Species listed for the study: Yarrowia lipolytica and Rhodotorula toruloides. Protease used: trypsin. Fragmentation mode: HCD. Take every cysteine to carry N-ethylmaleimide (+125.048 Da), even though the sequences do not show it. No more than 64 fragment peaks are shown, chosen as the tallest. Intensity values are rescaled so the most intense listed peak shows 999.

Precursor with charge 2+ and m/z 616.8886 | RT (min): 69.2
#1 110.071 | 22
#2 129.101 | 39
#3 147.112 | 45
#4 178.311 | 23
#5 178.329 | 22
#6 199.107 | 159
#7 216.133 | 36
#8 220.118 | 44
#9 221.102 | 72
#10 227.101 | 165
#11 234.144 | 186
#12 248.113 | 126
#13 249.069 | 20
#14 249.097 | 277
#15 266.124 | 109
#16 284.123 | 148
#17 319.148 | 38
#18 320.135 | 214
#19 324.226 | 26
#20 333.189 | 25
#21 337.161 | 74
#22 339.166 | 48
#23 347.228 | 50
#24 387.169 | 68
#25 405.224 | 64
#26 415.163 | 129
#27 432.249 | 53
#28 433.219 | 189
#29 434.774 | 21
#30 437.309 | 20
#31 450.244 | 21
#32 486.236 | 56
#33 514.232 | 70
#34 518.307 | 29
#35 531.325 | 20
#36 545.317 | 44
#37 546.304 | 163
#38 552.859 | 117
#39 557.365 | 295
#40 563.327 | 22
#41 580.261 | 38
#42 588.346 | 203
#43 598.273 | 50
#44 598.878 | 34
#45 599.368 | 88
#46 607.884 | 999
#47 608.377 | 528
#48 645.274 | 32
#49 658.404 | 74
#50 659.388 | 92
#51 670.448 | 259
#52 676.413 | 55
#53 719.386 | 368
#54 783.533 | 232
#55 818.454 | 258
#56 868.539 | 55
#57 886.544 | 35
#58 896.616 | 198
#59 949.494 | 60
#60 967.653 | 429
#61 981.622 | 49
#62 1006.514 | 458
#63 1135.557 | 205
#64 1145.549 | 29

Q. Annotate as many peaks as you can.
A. 147.112 y1 +K; 234.144 y2 +S; 347.228 y3 +I; 557.365 y5 +PL; 670.448 y6 +L; 783.533 y7 +L; 896.616 y8 +L; 967.653 y9 +A; 552.859 y10^2 +H; 266.124 b2 +QH; 337.161 b3 +A; 450.244 b4 +L; 563.327 b5 +L; 676.413 b6 +L; 886.544 b8 +PL; 129.101 y1-H2O; 216.133 y2-H2O; 248.113 b2-H2O; 249.097 b2-NH3; 319.148 b3-H2O; 320.135 b3-NH3; 433.219 b4-NH3; 545.317 b5-H2O; 546.304 b5-NH3; 658.404 b6-H2O; 659.388 b6-NH3; 868.539 b8-H2O; 434.774 b8-H2O^2; 981.622 b9-H2O; 607.884 precursor-H2O^2; 608.377 precursor-NH3^2; 324.226 int LLP; 437.309 int LLLP; 110.071 imm(H)

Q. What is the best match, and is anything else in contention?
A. QHALLLPLISK (99%)

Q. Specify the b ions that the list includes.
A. b2, b3, b4, b5, b6 and b8.

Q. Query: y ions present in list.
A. y1, y2, y3, y5, y6, y7, y8, y9 and y10.

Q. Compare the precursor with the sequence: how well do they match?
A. Computed m/z 616.8899, giving -2.1 ppm error.

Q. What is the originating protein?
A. RHTO0S04e09758g1_1 (RHTO0S_04e09758g, A0A061AQ89, Rhodotorula toruloides), residues 435 to 445 (shared; other genes: 3).